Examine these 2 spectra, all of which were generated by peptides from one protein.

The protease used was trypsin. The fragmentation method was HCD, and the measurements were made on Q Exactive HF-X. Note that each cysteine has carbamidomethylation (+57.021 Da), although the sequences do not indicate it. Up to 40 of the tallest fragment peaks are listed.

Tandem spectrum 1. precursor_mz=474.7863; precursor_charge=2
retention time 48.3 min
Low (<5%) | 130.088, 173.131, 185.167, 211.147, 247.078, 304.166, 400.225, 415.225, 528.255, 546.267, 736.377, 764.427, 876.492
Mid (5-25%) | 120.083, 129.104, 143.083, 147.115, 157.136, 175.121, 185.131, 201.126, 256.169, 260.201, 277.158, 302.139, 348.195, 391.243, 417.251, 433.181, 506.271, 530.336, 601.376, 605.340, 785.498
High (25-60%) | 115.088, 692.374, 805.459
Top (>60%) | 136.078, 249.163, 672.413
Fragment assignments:
175.12  y1 +R
304.17  y2 +E
417.25  y3 +L
530.34  y4 +I
601.38  y5 +A
672.41  y6 +A
785.50  y7 +L
277.16  b2 +YL
348.20  b3 +A
400.23  y3-17
249.16  a2
157.14  int. LA-28
185.13  int. LA
136.08  imm Y
First choice: YLAAILER
P(correct): 99%
Probable second peptide in the scan: AALSVDMLK/2 at m/z 474.27, with b2 143.08, y1 147.12, b3 256.17, y2 260.20, y3 391.24, y4 506.27, y5 605.34, y6 692.37, y7 805.46, y8 876.49

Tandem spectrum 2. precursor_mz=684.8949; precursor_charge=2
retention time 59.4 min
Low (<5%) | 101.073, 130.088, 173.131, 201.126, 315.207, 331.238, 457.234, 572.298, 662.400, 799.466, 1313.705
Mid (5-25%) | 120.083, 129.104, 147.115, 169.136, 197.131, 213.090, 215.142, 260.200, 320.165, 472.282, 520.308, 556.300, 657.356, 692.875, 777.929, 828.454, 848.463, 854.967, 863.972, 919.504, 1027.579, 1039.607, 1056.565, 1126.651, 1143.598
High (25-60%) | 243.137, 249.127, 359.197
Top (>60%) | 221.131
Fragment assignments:
147.12  y1 +K
359.20  y3 +PD
472.28  y4 +I
799.47  y7 +DLV
1027.58  y9 +DL
1126.65  y10 +V
243.14  b2 +LE
457.23  b4 +VD
129.10  y1-18
130.09  y1-17
215.14  a2
First choice: LEVDLDLVIPDK
P(correct): 99%

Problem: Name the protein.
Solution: UvrABC system protein A (uvrA, A0A2R7ZYT8, Carnobacterium divergens).

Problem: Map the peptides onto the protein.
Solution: LEVDLDLVIPDK (286-297), YLAAILER (933-940).

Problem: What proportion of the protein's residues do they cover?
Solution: 2% (20 of 947 residues).